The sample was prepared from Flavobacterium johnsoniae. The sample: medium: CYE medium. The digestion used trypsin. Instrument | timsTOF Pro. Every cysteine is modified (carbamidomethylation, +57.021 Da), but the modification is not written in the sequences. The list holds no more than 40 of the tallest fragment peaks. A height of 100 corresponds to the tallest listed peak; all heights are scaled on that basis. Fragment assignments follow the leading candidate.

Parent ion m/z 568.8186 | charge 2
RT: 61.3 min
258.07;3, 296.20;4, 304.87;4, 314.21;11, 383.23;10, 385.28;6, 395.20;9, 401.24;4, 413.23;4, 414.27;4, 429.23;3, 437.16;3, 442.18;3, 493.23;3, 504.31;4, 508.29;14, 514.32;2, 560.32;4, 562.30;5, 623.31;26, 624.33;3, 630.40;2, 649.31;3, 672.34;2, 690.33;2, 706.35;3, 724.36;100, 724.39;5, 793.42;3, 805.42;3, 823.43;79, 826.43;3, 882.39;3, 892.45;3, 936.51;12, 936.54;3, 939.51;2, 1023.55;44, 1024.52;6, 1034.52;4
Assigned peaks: 395.20 is y3, 508.29 is y4, 623.31 is y5, 724.36 is y6, 823.43 is y7, 936.51 is y8, 1023.55 is y9, 314.21 is b3, 514.32 is b5, 706.35 is y6-H2O, 805.42 is y7-H2O, 296.20 is b3-H2O, 401.24 is internal SIVT
Peptide candidates:
1. ISIVTDIYGR | 0.99
Explained intensity: 76%
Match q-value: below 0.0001
Protein match: SusC-like TonB-dependent receptor (Fjoh_4671, A5FAV4)
Protein's organism: Flavobacterium johnsoniae
Stretches of unproven order: Y8-R10